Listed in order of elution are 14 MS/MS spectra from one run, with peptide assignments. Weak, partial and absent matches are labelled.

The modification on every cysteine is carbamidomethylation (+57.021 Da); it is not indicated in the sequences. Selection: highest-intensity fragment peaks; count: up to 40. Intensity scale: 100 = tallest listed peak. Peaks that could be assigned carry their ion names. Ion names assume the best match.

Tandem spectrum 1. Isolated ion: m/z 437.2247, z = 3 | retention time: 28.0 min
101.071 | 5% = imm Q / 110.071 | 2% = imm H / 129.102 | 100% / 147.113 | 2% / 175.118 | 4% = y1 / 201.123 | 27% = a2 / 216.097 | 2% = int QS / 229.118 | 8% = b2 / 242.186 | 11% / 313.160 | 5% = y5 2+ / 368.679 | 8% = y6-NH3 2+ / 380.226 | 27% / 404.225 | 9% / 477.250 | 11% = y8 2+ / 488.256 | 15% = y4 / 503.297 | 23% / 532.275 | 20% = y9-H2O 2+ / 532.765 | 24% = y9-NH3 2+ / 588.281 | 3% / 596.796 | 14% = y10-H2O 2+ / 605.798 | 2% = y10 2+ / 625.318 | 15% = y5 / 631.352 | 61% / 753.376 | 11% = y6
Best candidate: VEQSIQHGQQR
Assignment confidence: confident, 99%
Also possible: none
Formula: C53H88N20O19
Explained intensity: 42%
Cleavages seen: 7 of 10
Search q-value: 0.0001
Measured neutral mass: 1308.652 Da
Order not fixed by the main ion series: S4-I5, G8-Q10

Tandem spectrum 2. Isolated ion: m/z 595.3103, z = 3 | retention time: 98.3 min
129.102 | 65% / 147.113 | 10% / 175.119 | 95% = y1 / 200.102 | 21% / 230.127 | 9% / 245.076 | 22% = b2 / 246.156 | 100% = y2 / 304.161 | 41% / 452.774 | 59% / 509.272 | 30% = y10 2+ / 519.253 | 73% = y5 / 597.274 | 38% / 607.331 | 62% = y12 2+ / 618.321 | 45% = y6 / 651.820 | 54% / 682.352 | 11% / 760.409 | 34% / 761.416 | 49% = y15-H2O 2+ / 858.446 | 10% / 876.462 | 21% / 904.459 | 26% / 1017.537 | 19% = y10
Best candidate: EDLNVPVKDGVVASDAR
Assignment confidence: fairly confident, 90%
Also possible: none
Formula: C75H126N22O28
Explained intensity: 55%
Cleavages seen: 7 of 16
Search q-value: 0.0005
Measured neutral mass: 1782.909 Da
Order not fixed by the main ion series: E1-D2, L3-V5, P6-V7, K8-V11, A13-D15

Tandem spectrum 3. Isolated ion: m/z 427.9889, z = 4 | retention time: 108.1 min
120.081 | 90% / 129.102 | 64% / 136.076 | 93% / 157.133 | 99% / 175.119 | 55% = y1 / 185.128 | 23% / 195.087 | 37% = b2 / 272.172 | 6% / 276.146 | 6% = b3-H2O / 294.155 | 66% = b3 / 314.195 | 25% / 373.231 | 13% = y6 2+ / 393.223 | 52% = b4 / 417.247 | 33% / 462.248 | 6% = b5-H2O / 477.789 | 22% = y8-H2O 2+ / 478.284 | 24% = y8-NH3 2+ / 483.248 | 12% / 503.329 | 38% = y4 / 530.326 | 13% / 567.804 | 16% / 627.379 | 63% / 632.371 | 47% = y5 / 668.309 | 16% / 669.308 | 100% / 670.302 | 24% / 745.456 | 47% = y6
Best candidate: HGVVSQEQVLESLKR
Assignment confidence: confident, 99%
Also possible: none
Formula: C73H125N23O24
Explained intensity: 38%
Cleavages seen: 7 of 14
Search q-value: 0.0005
Measured neutral mass: 1707.926 Da
Order not fixed by the main ion series: H1-G2, S5-V9, S12-K14

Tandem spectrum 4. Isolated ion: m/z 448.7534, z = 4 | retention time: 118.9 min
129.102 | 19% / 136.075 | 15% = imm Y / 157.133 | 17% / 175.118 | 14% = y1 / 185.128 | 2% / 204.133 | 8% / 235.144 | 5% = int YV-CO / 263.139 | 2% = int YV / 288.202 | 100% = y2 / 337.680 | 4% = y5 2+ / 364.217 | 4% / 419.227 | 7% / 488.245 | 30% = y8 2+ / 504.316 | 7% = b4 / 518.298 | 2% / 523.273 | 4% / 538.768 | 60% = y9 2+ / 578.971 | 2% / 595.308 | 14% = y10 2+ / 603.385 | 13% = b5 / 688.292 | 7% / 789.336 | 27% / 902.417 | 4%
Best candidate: LKYVVITSVDRDDLR
Assignment confidence: confident, 99%
Also possible: none
Formula: C79H134N22O25
Explained intensity: 72%
Cleavages seen: 7 of 14
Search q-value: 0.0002
Measured neutral mass: 1790.984 Da
Order not fixed by the main ion series: L1-V4, S8-D10, R11-D13

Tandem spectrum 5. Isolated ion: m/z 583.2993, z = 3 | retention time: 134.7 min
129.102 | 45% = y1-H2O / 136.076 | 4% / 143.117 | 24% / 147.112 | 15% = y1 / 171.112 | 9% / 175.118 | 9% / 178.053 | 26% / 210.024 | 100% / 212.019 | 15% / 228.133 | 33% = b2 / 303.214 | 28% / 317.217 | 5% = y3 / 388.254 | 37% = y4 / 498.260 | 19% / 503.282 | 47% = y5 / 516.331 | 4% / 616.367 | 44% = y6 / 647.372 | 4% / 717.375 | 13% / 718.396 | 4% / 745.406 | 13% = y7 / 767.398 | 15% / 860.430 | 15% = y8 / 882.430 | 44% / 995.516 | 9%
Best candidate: INVKGDFNDEIDAGLK
Assignment confidence: tentative, 50%
Also possible: INVKGDFNDEIDAGIK (tentative, 50%)
Mass alone cannot separate the I and L versions.
Measured neutral mass: 1746.876 Da

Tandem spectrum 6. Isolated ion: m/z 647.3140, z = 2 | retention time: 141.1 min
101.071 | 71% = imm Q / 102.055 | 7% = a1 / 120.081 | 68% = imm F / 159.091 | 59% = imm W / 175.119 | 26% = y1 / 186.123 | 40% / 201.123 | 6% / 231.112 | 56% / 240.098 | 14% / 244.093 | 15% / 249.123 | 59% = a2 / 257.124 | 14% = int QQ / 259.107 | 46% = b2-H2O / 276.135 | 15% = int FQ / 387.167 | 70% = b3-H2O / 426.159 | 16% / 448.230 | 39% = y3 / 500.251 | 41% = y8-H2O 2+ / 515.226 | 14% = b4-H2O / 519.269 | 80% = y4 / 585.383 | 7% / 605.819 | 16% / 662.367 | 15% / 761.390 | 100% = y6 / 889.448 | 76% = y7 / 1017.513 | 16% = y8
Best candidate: EFQQLEASWR
Assignment confidence: confident, 99%
Also possible: none
Formula: C58H84N16O18
Explained intensity: 81%
Cleavages seen: 6 of 9
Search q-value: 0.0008
Measured neutral mass: 1292.613 Da
Order not fixed by the main ion series: E1-F2, L5-E6, S8-W9

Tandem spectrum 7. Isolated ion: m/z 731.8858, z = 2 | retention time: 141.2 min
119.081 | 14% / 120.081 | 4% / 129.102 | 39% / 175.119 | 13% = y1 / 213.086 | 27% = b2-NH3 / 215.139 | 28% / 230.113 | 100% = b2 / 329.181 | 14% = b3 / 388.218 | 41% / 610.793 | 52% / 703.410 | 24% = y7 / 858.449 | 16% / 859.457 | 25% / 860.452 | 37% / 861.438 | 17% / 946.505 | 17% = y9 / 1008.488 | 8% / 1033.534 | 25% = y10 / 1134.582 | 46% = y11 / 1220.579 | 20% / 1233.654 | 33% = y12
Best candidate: TQVTSGWGSSLIAR
Assignment confidence: fairly confident, 90%
Also possible: none
Formula: C63H103N19O21
Explained intensity: 50%
Cleavages seen: 6 of 13
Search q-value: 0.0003
Measured neutral mass: 1461.757 Da
Order not fixed by the main ion series: T1-Q2, G6-W7, G8-A13

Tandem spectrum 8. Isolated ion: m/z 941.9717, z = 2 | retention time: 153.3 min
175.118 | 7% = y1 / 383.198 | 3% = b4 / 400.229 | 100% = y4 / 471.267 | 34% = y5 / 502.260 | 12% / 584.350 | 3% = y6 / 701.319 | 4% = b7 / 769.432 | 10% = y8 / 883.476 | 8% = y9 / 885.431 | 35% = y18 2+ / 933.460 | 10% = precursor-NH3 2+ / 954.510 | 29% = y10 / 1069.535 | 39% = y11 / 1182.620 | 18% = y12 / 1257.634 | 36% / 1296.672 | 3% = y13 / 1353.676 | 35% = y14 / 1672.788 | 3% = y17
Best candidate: LPDGFGNLDANGQLAPGAR
Assignment confidence: confident, 99%
Also possible: none
Formula: C81H127N25O27
Explained intensity: 88%
Cleavages seen: 14 of 18
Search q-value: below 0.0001
Measured neutral mass: 1881.929 Da
Order not fixed by the main ion series: D3-G4, G12-Q13, P16-A18

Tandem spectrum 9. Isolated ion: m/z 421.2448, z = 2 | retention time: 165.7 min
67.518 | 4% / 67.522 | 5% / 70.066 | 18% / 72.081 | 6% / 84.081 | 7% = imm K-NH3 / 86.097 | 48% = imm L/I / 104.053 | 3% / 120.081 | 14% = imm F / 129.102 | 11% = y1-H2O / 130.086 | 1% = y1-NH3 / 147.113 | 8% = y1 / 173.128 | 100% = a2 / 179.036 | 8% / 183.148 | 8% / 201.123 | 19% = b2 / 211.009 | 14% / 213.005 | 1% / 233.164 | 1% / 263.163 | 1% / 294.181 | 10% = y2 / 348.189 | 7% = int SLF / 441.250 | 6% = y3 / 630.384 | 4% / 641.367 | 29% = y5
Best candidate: SISLFFK
Assignment confidence: fairly confident, 95%
Also possible: none
Formula: C42H64N8O10
Explained intensity: 78%
Cleavages seen: 4 of 6
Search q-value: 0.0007
Measured neutral mass: 840.475 Da
Order not fixed by the main ion series: S1-I2, S3-L4

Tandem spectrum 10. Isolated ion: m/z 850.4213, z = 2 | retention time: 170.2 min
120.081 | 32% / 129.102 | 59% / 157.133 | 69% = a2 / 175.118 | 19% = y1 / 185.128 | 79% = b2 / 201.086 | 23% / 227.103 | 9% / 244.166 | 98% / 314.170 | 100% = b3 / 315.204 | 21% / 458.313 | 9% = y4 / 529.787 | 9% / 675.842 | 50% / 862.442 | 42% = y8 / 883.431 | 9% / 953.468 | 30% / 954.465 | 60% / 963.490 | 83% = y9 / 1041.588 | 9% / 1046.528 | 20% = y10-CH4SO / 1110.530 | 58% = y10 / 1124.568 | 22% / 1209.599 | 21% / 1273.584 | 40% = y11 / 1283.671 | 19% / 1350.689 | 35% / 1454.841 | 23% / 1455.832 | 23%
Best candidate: AIELYM[+15.9949]TSMADAVIR
Assignment confidence: confident, 99%
Also possible: none
Formula: C73H122N18O24S2
Explained intensity: 49%
Cleavages seen: 8 of 14
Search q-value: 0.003
Measured neutral mass: 1698.828 Da
Order not fixed by the main ion series: A1-I2, S8-D11, A12-I14

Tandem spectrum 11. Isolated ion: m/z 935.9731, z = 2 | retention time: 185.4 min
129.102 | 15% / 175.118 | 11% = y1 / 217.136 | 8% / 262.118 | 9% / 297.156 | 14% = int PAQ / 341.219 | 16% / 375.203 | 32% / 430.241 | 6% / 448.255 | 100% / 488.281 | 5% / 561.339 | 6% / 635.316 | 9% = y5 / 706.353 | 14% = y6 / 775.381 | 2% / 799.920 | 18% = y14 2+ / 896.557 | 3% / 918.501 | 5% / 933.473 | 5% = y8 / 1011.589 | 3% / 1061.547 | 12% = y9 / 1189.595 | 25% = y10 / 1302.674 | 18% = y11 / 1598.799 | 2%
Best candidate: GQSPAQLQQNLASMIER
Assignment confidence: confident, 99%
Also possible: none
Formula: C77H131N25O27S
Explained intensity: 37%
Cleavages seen: 8 of 16
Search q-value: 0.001
Measured neutral mass: 1869.932 Da
Order not fixed by the main ion series: G1-S3, P4-Q6, N10-L11, S13-E16

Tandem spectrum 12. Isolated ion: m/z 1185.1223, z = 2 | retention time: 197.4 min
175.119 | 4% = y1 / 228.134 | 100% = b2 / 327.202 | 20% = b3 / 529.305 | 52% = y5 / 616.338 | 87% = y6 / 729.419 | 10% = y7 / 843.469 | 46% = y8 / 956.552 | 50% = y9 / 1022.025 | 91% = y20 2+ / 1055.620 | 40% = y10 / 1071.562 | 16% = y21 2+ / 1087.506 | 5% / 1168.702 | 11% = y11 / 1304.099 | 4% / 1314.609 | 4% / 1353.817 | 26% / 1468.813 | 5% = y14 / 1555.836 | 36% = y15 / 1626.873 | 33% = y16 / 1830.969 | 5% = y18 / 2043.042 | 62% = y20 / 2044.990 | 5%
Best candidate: VQVPDGFASDGQIVLNISPSAVR
Assignment confidence: confident, 99%
Also possible: none
Formula: C104H169N29O34
Explained intensity: 94%
Cleavages seen: 14 of 22
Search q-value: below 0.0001
Measured neutral mass: 2368.230 Da
Order not fixed by the main ion series: V1-Q2, P4-D5, G6-F7, D10-Q12, P19-V22

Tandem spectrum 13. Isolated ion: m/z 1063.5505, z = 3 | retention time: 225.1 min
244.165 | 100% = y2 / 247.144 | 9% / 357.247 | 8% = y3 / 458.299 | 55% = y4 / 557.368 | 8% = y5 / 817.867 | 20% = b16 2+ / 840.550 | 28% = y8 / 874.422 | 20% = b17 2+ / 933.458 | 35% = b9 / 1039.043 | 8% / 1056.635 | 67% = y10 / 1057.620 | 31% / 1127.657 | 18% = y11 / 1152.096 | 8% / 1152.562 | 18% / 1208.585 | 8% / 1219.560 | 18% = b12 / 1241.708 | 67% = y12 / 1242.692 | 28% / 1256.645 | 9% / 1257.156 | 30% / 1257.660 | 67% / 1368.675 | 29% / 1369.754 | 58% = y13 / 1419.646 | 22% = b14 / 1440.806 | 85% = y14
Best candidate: AKFM[+15.9949]GPEGVGNDSISQIAQNASEGLLVTLPK via the M+1 peak
Assignment confidence: fairly confident, 90%
Also possible: none
Formula: C138H227N37O47S
Explained intensity: 71%
Cleavages seen: 14 of 30
Measured neutral mass: 3187.630 Da (M+1 peak)
Order not fixed by the main ion series: A1-V9, G10-D12, S13-I14, S15-Q16, S22-E23, G24-L26, P30-K31

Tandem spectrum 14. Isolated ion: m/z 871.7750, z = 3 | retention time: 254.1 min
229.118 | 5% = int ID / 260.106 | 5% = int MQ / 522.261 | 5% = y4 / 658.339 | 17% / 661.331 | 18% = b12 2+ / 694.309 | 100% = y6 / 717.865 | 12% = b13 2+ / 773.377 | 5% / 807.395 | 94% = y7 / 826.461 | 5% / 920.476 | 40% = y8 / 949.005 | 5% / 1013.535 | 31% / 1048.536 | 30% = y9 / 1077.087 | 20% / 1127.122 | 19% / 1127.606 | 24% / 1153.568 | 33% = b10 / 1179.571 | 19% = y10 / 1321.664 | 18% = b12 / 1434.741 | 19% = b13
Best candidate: VDAFLNHQIDPALMQLIGDEFAR
Assignment confidence: fairly confident, 90%
Also possible: none
Formula: C117H181N31O35S
Explained intensity: 76%
Cleavages seen: 8 of 22
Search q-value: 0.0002
Measured neutral mass: 2612.303 Da
Order not fixed by the main ion series: V1-D10, P11-A12, G18-D19, E20-R23

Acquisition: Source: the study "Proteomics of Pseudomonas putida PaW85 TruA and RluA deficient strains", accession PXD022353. Organism: Pseudomonas putida KT2440. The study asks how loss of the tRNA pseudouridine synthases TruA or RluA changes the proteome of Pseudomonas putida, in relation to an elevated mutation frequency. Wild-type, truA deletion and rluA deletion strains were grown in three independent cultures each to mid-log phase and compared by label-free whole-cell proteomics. Recorded for this sample: strain: PaW85 (KT2440 isogenic); material: whole cells; genotype: wild type; medium: M9 glucose + casamino acids; time: mid-log phase. Protease: trypsin. What were the spectra measured on? LTQ Orbitrap XL.